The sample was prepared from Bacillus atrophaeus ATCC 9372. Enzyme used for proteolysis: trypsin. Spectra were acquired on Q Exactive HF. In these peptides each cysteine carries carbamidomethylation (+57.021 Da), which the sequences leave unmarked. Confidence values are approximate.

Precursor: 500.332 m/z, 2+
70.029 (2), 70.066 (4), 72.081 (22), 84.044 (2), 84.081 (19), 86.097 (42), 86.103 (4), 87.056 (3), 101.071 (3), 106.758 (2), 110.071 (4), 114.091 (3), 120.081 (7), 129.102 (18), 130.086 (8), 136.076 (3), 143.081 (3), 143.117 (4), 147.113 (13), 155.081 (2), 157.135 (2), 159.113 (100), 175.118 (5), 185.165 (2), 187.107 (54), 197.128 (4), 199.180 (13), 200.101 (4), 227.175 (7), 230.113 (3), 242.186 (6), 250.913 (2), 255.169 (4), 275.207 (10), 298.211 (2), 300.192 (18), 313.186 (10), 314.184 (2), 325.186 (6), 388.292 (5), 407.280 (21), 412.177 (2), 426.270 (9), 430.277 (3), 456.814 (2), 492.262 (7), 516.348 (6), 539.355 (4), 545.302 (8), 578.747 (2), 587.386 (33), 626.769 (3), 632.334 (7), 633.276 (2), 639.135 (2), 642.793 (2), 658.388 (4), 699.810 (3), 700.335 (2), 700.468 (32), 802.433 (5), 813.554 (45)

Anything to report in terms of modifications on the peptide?
Nope.

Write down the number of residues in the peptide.
9 residues long.

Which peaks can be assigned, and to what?
72.081 is immonium V, 84.044 is immonium Q-NH3, 84.081 is immonium K-NH3, 86.097 is immonium L/I, 101.071 is immonium Q, 129.102 is y1-H2O, 130.086 is y1-NH3, 147.113 is y1, 159.113 is a2, 187.107 is b2, 199.180 is LL-CO internal, 200.101 is AQ internal, 227.175 is LL internal, 242.186 is IK internal, 275.207 is y2, 298.211 is LLA internal, 300.192 is b3, 313.186 is LAQ internal, 388.292 is y3, 407.280 is y7 2+, 426.270 is LLAQ internal, 456.814 is y8 2+, 516.348 is y4, 587.386 is y5, 700.468 is y6, 813.554 is y7

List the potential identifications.
SVLLAQIKK
Confidence: near certain
Not ruled out: none in contention